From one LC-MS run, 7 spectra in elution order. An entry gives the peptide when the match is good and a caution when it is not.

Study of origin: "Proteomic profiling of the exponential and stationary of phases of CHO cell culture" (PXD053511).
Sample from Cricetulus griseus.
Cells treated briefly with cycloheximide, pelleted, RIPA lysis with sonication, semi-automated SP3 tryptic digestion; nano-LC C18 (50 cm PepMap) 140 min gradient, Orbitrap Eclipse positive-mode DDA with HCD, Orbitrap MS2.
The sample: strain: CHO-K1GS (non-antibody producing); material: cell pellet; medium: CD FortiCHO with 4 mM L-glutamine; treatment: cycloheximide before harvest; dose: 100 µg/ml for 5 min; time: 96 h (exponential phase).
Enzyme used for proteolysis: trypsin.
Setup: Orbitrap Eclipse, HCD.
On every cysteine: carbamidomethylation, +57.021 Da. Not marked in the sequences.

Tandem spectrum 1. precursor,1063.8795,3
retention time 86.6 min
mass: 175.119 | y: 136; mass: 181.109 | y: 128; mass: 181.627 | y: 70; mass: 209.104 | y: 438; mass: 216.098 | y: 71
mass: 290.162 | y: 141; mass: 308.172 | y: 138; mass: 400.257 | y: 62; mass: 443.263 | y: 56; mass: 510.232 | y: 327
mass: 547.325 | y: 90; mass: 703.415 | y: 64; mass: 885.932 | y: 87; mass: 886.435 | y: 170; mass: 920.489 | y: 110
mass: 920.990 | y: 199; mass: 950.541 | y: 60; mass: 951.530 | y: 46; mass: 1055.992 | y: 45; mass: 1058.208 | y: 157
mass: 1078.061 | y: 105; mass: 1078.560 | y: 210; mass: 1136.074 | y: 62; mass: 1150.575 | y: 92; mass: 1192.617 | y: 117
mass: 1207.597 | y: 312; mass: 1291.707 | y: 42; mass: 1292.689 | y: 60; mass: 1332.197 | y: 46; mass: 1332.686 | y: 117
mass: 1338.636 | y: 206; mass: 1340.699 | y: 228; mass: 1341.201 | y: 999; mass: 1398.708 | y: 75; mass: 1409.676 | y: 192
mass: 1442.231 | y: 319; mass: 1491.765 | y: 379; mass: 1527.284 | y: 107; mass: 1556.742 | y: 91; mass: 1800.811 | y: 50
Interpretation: HAVSDPSILDSLDLNENEREVLINNINR
How sure: low
Annotated peaks:
mass: 175.119 | y: 136 | id: y1; mass: 181.109 | y: 128 | id: a2; mass: 181.627 | y: 70 | id: unassigned; mass: 209.104 | y: 438 | id: b2; mass: 216.098 | y: 71 | id: unassigned
mass: 290.162 | y: 141 | id: b3-H2O; mass: 308.172 | y: 138 | id: b3; mass: 400.257 | y: 62 | id: unassigned; mass: 443.263 | y: 56 | id: unassigned; mass: 510.232 | y: 327 | id: b5
mass: 547.325 | y: 90 | id: unassigned; mass: 703.415 | y: 64 | id: unassigned; mass: 885.932 | y: 87 | id: unassigned; mass: 886.435 | y: 170 | id: unassigned; mass: 920.489 | y: 110 | id: b9
mass: 920.990 | y: 199 | id: unassigned; mass: 950.541 | y: 60 | id: unassigned; mass: 951.530 | y: 46 | id: unassigned; mass: 1055.992 | y: 45 | id: unassigned; mass: 1058.208 | y: 157 | id: prec-NH3+++
mass: 1078.061 | y: 105 | id: y18++; mass: 1078.560 | y: 210 | id: y18++ iso1; mass: 1136.074 | y: 62 | id: unassigned; mass: 1150.575 | y: 92 | id: unassigned; mass: 1192.617 | y: 117 | id: unassigned
mass: 1207.597 | y: 312 | id: unassigned; mass: 1291.707 | y: 42 | id: unassigned; mass: 1292.689 | y: 60 | id: unassigned; mass: 1332.197 | y: 46 | id: y23-NH3++; mass: 1332.686 | y: 117 | id: unassigned
mass: 1338.636 | y: 206 | id: unassigned; mass: 1340.699 | y: 228 | id: y23++; mass: 1341.201 | y: 999 | id: unassigned; mass: 1398.708 | y: 75 | id: unassigned; mass: 1409.676 | y: 192 | id: unassigned
mass: 1442.231 | y: 319 | id: b26-H2O++; mass: 1491.765 | y: 379 | id: unassigned; mass: 1527.284 | y: 107 | id: unassigned; mass: 1556.742 | y: 91 | id: unassigned; mass: 1800.811 | y: 50 | id: unassigned

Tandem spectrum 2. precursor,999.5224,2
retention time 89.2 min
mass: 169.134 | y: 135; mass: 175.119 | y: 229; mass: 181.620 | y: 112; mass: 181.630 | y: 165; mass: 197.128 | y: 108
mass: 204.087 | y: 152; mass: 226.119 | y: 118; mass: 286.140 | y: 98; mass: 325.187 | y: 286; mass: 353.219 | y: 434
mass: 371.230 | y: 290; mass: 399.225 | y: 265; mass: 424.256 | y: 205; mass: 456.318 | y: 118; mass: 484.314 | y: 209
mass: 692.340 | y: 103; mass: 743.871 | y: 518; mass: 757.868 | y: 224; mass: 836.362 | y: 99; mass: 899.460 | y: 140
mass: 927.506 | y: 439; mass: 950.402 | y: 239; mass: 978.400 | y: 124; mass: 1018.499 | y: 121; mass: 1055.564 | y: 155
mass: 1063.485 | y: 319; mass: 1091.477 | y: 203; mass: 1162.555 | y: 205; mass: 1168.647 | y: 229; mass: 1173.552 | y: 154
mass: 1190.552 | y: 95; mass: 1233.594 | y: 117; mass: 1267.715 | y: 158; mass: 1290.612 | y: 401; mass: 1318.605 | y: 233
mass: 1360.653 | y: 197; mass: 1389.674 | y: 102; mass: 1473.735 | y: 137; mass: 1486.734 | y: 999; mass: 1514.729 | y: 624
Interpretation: LSPQVINEVWQEETIGR
How sure: high
Annotated peaks:
mass: 169.134 | y: 135 | id: unassigned; mass: 175.119 | y: 229 | id: y1; mass: 181.620 | y: 112 | id: unassigned; mass: 181.630 | y: 165 | id: unassigned; mass: 197.128 | y: 108 | id: unassigned
mass: 204.087 | y: 152 | id: unassigned; mass: 226.119 | y: 118 | id: unassigned; mass: 286.140 | y: 98 | id: unassigned; mass: 325.187 | y: 286 | id: unassigned; mass: 353.219 | y: 434 | id: unassigned
mass: 371.230 | y: 290 | id: unassigned; mass: 399.225 | y: 265 | id: unassigned; mass: 424.256 | y: 205 | id: unassigned; mass: 456.318 | y: 118 | id: unassigned; mass: 484.314 | y: 209 | id: unassigned
mass: 692.340 | y: 103 | id: unassigned; mass: 743.871 | y: 518 | id: unassigned; mass: 757.868 | y: 224 | id: unassigned; mass: 836.362 | y: 99 | id: unassigned; mass: 899.460 | y: 140 | id: y15++
mass: 927.506 | y: 439 | id: unassigned; mass: 950.402 | y: 239 | id: unassigned; mass: 978.400 | y: 124 | id: unassigned; mass: 1018.499 | y: 121 | id: y8; mass: 1055.564 | y: 155 | id: unassigned
mass: 1063.485 | y: 319 | id: unassigned; mass: 1091.477 | y: 203 | id: unassigned; mass: 1162.555 | y: 205 | id: unassigned; mass: 1168.647 | y: 229 | id: unassigned; mass: 1173.552 | y: 154 | id: unassigned
mass: 1190.552 | y: 95 | id: unassigned; mass: 1233.594 | y: 117 | id: unassigned; mass: 1267.715 | y: 158 | id: unassigned; mass: 1290.612 | y: 401 | id: unassigned; mass: 1318.605 | y: 233 | id: unassigned
mass: 1360.653 | y: 197 | id: y11; mass: 1389.674 | y: 102 | id: unassigned; mass: 1473.735 | y: 137 | id: y12; mass: 1486.734 | y: 999 | id: unassigned; mass: 1514.729 | y: 624 | id: unassigned

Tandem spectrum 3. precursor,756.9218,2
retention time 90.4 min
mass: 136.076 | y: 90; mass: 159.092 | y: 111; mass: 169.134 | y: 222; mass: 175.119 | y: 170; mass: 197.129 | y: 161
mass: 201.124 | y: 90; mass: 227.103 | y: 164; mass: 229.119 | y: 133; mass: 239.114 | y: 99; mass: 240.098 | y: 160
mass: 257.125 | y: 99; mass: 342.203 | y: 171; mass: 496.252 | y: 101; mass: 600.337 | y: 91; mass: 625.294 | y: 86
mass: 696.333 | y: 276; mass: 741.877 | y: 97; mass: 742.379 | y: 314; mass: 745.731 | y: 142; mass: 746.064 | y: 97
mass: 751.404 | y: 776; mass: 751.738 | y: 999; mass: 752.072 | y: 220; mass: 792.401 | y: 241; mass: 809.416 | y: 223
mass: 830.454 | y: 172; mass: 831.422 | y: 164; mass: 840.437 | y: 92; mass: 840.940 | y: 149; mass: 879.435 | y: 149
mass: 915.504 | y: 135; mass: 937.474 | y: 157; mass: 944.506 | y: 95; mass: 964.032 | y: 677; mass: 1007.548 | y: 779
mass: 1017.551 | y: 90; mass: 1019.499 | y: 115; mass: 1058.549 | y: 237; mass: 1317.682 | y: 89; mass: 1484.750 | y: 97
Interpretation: IDLLNLQDLSSGPK
How sure: high
Annotated peaks:
mass: 136.076 | y: 90 | id: unassigned; mass: 159.092 | y: 111 | id: unassigned; mass: 169.134 | y: 222 | id: unassigned; mass: 175.119 | y: 170 | id: unassigned; mass: 197.129 | y: 161 | id: unassigned
mass: 201.124 | y: 90 | id: a2; mass: 227.103 | y: 164 | id: unassigned; mass: 229.119 | y: 133 | id: b2; mass: 239.114 | y: 99 | id: unassigned; mass: 240.098 | y: 160 | id: unassigned
mass: 257.125 | y: 99 | id: unassigned; mass: 342.203 | y: 171 | id: b3; mass: 496.252 | y: 101 | id: unassigned; mass: 600.337 | y: 91 | id: unassigned; mass: 625.294 | y: 86 | id: unassigned
mass: 696.333 | y: 276 | id: unassigned; mass: 741.877 | y: 97 | id: unassigned; mass: 742.379 | y: 314 | id: unassigned; mass: 745.731 | y: 142 | id: unassigned; mass: 746.064 | y: 97 | id: unassigned
mass: 751.404 | y: 776 | id: unassigned; mass: 751.738 | y: 999 | id: unassigned; mass: 752.072 | y: 220 | id: unassigned; mass: 792.401 | y: 241 | id: unassigned; mass: 809.416 | y: 223 | id: unassigned
mass: 830.454 | y: 172 | id: unassigned; mass: 831.422 | y: 164 | id: y8; mass: 840.437 | y: 92 | id: unassigned; mass: 840.940 | y: 149 | id: unassigned; mass: 879.435 | y: 149 | id: unassigned
mass: 915.504 | y: 135 | id: unassigned; mass: 937.474 | y: 157 | id: unassigned; mass: 944.506 | y: 95 | id: y9; mass: 964.032 | y: 677 | id: unassigned; mass: 1007.548 | y: 779 | id: unassigned
mass: 1017.551 | y: 90 | id: unassigned; mass: 1019.499 | y: 115 | id: unassigned; mass: 1058.549 | y: 237 | id: y10; mass: 1317.682 | y: 89 | id: unassigned; mass: 1484.750 | y: 97 | id: unassigned

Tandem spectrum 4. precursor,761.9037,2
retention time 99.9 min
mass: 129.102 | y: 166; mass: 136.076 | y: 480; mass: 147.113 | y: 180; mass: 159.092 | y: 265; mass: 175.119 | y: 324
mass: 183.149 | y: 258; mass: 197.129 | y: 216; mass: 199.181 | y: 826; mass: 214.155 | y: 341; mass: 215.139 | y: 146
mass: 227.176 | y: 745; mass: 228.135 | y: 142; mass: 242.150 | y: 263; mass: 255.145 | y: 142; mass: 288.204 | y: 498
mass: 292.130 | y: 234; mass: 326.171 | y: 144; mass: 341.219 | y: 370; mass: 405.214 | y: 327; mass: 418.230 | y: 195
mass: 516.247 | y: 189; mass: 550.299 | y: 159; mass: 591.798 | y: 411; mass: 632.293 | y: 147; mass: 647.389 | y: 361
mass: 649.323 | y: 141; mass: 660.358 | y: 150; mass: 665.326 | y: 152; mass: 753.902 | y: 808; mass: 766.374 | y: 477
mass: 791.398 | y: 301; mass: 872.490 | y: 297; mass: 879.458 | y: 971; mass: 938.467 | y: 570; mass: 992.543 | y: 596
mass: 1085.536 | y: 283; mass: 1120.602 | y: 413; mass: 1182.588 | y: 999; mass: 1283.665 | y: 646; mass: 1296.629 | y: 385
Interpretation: ILNPFFMEIAAEK
How sure: very high
Annotated peaks:
mass: 129.102 | y: 166 | id: y1-H2O; mass: 136.076 | y: 480 | id: unassigned; mass: 147.113 | y: 180 | id: y1; mass: 159.092 | y: 265 | id: unassigned; mass: 175.119 | y: 324 | id: unassigned
mass: 183.149 | y: 258 | id: unassigned; mass: 197.129 | y: 216 | id: unassigned; mass: 199.181 | y: 826 | id: a2; mass: 214.155 | y: 341 | id: unassigned; mass: 215.139 | y: 146 | id: unassigned
mass: 227.176 | y: 745 | id: b2; mass: 228.135 | y: 142 | id: unassigned; mass: 242.150 | y: 263 | id: unassigned; mass: 255.145 | y: 142 | id: unassigned; mass: 288.204 | y: 498 | id: unassigned
mass: 292.130 | y: 234 | id: unassigned; mass: 326.171 | y: 144 | id: unassigned; mass: 341.219 | y: 370 | id: b3; mass: 405.214 | y: 327 | id: unassigned; mass: 418.230 | y: 195 | id: y4
mass: 516.247 | y: 189 | id: unassigned; mass: 550.299 | y: 159 | id: unassigned; mass: 591.798 | y: 411 | id: y10++; mass: 632.293 | y: 147 | id: unassigned; mass: 647.389 | y: 361 | id: unassigned
mass: 649.323 | y: 141 | id: unassigned; mass: 660.358 | y: 150 | id: y6; mass: 665.326 | y: 152 | id: unassigned; mass: 753.902 | y: 808 | id: unassigned; mass: 766.374 | y: 477 | id: unassigned
mass: 791.398 | y: 301 | id: y7; mass: 872.490 | y: 297 | id: unassigned; mass: 879.458 | y: 971 | id: unassigned; mass: 938.467 | y: 570 | id: y8; mass: 992.543 | y: 596 | id: unassigned
mass: 1085.536 | y: 283 | id: y9; mass: 1120.602 | y: 413 | id: unassigned; mass: 1182.588 | y: 999 | id: y10; mass: 1283.665 | y: 646 | id: unassigned; mass: 1296.629 | y: 385 | id: y11

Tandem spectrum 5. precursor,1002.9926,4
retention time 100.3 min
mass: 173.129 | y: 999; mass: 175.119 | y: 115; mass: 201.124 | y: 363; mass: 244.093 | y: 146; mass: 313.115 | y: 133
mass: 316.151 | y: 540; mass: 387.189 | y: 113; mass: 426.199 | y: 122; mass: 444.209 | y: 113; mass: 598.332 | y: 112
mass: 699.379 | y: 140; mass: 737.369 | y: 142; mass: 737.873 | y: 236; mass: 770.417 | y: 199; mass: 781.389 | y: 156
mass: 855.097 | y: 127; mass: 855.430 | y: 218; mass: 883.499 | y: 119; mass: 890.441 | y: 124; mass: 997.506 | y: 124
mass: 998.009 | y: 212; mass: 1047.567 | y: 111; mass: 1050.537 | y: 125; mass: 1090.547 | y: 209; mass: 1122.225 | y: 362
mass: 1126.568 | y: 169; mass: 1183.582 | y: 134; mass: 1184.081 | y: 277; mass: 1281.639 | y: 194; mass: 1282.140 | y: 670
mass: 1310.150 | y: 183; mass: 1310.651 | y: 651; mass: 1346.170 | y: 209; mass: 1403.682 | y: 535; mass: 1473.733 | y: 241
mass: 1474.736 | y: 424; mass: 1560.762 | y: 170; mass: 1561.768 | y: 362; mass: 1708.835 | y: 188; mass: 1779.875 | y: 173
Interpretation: DQNSSLPISSQDELMEAEKSEQPLSQVIQSLSPEHK
How sure: low
Annotated peaks:
mass: 173.129 | y: 999 | id: unassigned; mass: 175.119 | y: 115 | id: unassigned; mass: 201.124 | y: 363 | id: unassigned; mass: 244.093 | y: 146 | id: b2; mass: 313.115 | y: 133 | id: unassigned
mass: 316.151 | y: 540 | id: unassigned; mass: 387.189 | y: 113 | id: unassigned; mass: 426.199 | y: 122 | id: unassigned; mass: 444.209 | y: 113 | id: unassigned; mass: 598.332 | y: 112 | id: unassigned
mass: 699.379 | y: 140 | id: unassigned; mass: 737.369 | y: 142 | id: unassigned; mass: 737.873 | y: 236 | id: unassigned; mass: 770.417 | y: 199 | id: unassigned; mass: 781.389 | y: 156 | id: unassigned
mass: 855.097 | y: 127 | id: unassigned; mass: 855.430 | y: 218 | id: b8; mass: 883.499 | y: 119 | id: unassigned; mass: 890.441 | y: 124 | id: unassigned; mass: 997.506 | y: 124 | id: unassigned
mass: 998.009 | y: 212 | id: unassigned; mass: 1047.567 | y: 111 | id: unassigned; mass: 1050.537 | y: 125 | id: unassigned; mass: 1090.547 | y: 209 | id: unassigned; mass: 1122.225 | y: 362 | id: y30+++
mass: 1126.568 | y: 169 | id: unassigned; mass: 1183.582 | y: 134 | id: unassigned; mass: 1184.081 | y: 277 | id: unassigned; mass: 1281.639 | y: 194 | id: unassigned; mass: 1282.140 | y: 670 | id: unassigned
mass: 1310.150 | y: 183 | id: unassigned; mass: 1310.651 | y: 651 | id: unassigned; mass: 1346.170 | y: 209 | id: unassigned; mass: 1403.682 | y: 535 | id: unassigned; mass: 1473.733 | y: 241 | id: unassigned
mass: 1474.736 | y: 424 | id: unassigned; mass: 1560.762 | y: 170 | id: unassigned; mass: 1561.768 | y: 362 | id: unassigned; mass: 1708.835 | y: 188 | id: unassigned; mass: 1779.875 | y: 173 | id: unassigned

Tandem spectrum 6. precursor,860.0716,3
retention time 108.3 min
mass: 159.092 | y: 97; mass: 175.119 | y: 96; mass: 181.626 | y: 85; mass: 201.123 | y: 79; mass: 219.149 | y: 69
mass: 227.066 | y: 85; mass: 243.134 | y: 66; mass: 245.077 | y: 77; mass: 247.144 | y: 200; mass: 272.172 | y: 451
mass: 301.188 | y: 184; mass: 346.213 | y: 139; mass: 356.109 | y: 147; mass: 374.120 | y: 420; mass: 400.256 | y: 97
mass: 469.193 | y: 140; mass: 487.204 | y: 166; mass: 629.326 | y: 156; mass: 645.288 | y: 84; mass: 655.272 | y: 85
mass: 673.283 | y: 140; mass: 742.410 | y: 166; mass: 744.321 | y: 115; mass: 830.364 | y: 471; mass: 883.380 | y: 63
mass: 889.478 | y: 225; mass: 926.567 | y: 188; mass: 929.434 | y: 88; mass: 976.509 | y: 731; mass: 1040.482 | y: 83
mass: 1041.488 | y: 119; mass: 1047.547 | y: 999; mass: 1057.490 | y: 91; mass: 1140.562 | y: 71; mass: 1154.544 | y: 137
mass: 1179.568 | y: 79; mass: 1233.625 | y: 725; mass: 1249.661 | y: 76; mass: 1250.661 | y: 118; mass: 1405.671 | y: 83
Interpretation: VFVMPNMDDVYIPLMHSAMDPR
How sure: high
Annotated peaks:
mass: 159.092 | y: 97 | id: unassigned; mass: 175.119 | y: 96 | id: y1; mass: 181.626 | y: 85 | id: unassigned; mass: 201.123 | y: 79 | id: unassigned; mass: 219.149 | y: 69 | id: a2
mass: 227.066 | y: 85 | id: unassigned; mass: 243.134 | y: 66 | id: unassigned; mass: 245.077 | y: 77 | id: unassigned; mass: 247.144 | y: 200 | id: b2; mass: 272.172 | y: 451 | id: y2
mass: 301.188 | y: 184 | id: unassigned; mass: 346.213 | y: 139 | id: b3; mass: 356.109 | y: 147 | id: unassigned; mass: 374.120 | y: 420 | id: unassigned; mass: 400.256 | y: 97 | id: unassigned
mass: 469.193 | y: 140 | id: unassigned; mass: 487.204 | y: 166 | id: unassigned; mass: 629.326 | y: 156 | id: unassigned; mass: 645.288 | y: 84 | id: unassigned; mass: 655.272 | y: 85 | id: unassigned
mass: 673.283 | y: 140 | id: unassigned; mass: 742.410 | y: 166 | id: unassigned; mass: 744.321 | y: 115 | id: unassigned; mass: 830.364 | y: 471 | id: unassigned; mass: 883.380 | y: 63 | id: unassigned
mass: 889.478 | y: 225 | id: unassigned; mass: 926.567 | y: 188 | id: unassigned; mass: 929.434 | y: 88 | id: unassigned; mass: 976.509 | y: 731 | id: unassigned; mass: 1040.482 | y: 83 | id: unassigned
mass: 1041.488 | y: 119 | id: unassigned; mass: 1047.547 | y: 999 | id: unassigned; mass: 1057.490 | y: 91 | id: y9; mass: 1140.562 | y: 71 | id: unassigned; mass: 1154.544 | y: 137 | id: y10
mass: 1179.568 | y: 79 | id: unassigned; mass: 1233.625 | y: 725 | id: unassigned; mass: 1249.661 | y: 76 | id: unassigned; mass: 1250.661 | y: 118 | id: unassigned; mass: 1405.671 | y: 83 | id: unassigned
Probably mixed in: EDELWASFLNDVGPK (2+), giving 245.08 [b2] | 301.19 [y3] | 374.12 [b3] | 400.26 [y4] | 487.20 [b4] | 629.33 [y6] | 673.28 [b5] | 742.41 [y7] | 744.32 [b6] | 889.48 [y8] | 976.51 [y9] | 1047.55 [y10] | 1233.63 [y11]

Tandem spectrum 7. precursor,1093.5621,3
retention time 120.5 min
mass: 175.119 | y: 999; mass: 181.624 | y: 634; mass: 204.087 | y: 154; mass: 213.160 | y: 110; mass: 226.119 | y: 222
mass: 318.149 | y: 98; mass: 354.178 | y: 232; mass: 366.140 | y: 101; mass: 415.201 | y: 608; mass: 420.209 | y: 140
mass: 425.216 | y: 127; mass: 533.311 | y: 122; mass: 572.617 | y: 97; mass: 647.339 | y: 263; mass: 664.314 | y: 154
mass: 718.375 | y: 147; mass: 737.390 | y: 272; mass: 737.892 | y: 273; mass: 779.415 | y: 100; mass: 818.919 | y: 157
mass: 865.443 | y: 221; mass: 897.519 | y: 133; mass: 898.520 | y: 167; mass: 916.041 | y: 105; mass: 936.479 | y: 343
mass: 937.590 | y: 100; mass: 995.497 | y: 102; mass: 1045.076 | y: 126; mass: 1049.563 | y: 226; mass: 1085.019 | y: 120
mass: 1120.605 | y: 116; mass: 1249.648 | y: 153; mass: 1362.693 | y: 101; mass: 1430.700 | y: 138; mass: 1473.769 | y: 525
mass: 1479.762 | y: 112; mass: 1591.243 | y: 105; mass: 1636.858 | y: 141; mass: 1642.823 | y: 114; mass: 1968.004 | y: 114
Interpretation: LVYPPFFMGLGASVYYPQQAIAFAQVSGEK
How sure: high
Annotated peaks:
mass: 175.119 | y: 999 | id: unassigned; mass: 181.624 | y: 634 | id: unassigned; mass: 204.087 | y: 154 | id: unassigned; mass: 213.160 | y: 110 | id: b2; mass: 226.119 | y: 222 | id: unassigned
mass: 318.149 | y: 98 | id: unassigned; mass: 354.178 | y: 232 | id: int. PQQ; mass: 366.140 | y: 101 | id: unassigned; mass: 415.201 | y: 608 | id: unassigned; mass: 420.209 | y: 140 | id: y4
mass: 425.216 | y: 127 | id: int. PQQA; mass: 533.311 | y: 122 | id: unassigned; mass: 572.617 | y: 97 | id: unassigned; mass: 647.339 | y: 263 | id: y6; mass: 664.314 | y: 154 | id: unassigned
mass: 718.375 | y: 147 | id: y7; mass: 737.390 | y: 272 | id: y14++; mass: 737.892 | y: 273 | id: y14++ iso1; mass: 779.415 | y: 100 | id: unassigned; mass: 818.919 | y: 157 | id: y15++
mass: 865.443 | y: 221 | id: y8; mass: 897.519 | y: 133 | id: unassigned; mass: 898.520 | y: 167 | id: unassigned; mass: 916.041 | y: 105 | id: unassigned; mass: 936.479 | y: 343 | id: y9
mass: 937.590 | y: 100 | id: unassigned; mass: 995.497 | y: 102 | id: b8; mass: 1045.076 | y: 126 | id: unassigned; mass: 1049.563 | y: 226 | id: y10; mass: 1085.019 | y: 120 | id: unassigned
mass: 1120.605 | y: 116 | id: y11; mass: 1249.648 | y: 153 | id: unassigned; mass: 1362.693 | y: 101 | id: b13-H2O; mass: 1430.700 | y: 138 | id: unassigned; mass: 1473.769 | y: 525 | id: y14
mass: 1479.762 | y: 112 | id: b14; mass: 1591.243 | y: 105 | id: unassigned; mass: 1636.858 | y: 141 | id: unassigned; mass: 1642.823 | y: 114 | id: b15; mass: 1968.004 | y: 114 | id: y18-H2O